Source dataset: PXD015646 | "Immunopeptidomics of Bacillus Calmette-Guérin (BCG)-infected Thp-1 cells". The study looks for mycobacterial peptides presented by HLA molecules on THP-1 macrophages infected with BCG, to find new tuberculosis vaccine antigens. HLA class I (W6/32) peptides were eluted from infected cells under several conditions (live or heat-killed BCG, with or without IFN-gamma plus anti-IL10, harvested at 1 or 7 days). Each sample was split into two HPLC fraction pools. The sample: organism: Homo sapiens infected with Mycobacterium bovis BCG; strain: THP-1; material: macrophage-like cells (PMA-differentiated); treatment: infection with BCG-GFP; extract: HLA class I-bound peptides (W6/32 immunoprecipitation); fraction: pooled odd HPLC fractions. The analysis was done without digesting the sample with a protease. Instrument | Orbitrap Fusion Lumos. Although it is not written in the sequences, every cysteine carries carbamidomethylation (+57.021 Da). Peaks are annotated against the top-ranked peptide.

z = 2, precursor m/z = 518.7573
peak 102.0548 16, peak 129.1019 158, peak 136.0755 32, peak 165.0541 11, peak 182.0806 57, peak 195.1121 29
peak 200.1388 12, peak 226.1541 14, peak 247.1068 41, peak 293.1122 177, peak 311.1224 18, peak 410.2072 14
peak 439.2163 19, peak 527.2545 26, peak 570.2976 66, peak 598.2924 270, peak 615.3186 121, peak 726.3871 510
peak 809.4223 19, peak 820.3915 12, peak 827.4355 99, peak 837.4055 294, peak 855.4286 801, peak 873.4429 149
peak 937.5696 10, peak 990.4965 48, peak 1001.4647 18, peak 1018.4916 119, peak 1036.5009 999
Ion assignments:
182.0806 → y1
311.1224 → y2
439.2163 → y3
527.2545 → b5
598.2924 → b6
726.3871 → b7
855.4286 → b8
293.1122 → y2-H2O
570.2976 → a6
827.4355 → a8
1036.5009 → prec
200.1388 → AK internal
102.0548 → imm(E)
136.0755 → imm(Y)
Proposed sequence: GPRESAKEY - near certain, 99%
Formula: C44H69N13O16
Calculated mass: 1035.4985 Da
Precursor mass error: +1.5 ppm
Intensity explained: 75%
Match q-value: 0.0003
Source protein: Prolyl 3-hydroxylase 1 (P3H1, Q32P28)
Location: 357-365
Neutral mass: 1035.500 Da
Residues the ladder does not order: G1-S5